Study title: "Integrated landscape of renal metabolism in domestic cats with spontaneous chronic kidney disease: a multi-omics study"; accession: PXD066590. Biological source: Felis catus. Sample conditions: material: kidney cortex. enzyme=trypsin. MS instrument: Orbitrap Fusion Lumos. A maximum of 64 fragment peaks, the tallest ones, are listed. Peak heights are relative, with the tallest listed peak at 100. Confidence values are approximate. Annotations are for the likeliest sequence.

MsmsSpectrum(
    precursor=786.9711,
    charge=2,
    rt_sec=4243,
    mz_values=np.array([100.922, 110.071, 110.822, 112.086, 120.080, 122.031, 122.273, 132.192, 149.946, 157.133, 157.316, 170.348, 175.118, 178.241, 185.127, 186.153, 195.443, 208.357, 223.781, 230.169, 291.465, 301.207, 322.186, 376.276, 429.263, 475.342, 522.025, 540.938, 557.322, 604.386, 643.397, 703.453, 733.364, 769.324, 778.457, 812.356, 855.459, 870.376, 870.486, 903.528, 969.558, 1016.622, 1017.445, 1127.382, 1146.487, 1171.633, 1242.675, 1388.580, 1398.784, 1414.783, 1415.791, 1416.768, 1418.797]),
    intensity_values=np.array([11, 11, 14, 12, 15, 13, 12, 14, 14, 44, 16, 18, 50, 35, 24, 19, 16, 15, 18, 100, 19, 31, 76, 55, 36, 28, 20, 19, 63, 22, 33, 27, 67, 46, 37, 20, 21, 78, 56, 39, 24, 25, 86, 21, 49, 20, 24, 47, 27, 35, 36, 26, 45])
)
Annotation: whole tag = 230.169, b1 = 301.207, y1 = 376.276, b2 = 429.263, y2 = 475.342, b3 = 557.322, y3 = 604.386, y4 = 703.453, precursor-NH3++ = 778.457, b6 = 870.486, y6 = 903.528, b7 = 969.558, y7 = 1016.622
What it could be:
- (tmt)-AQQLAEVEVK(tmt)	0.99
Modified residues: a TMT 6/10/11-plex tag on the N-terminus and a TMT 6/10/11-plex tag on K10
Matched intensity: 31%
Bonds covered: 8 of 9
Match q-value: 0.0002
Observed mass: 1571.928 Da
Residues the ladder does not order: A5-E6
Further peaks fit a co-eluting peptide: (tmt)-TAAAVAAQSGILDR/2 at m/z 786.95, with y1 = 175.118, b5 = 643.397, y12 = 1171.633, y13 = 1242.675, b13 = 1398.784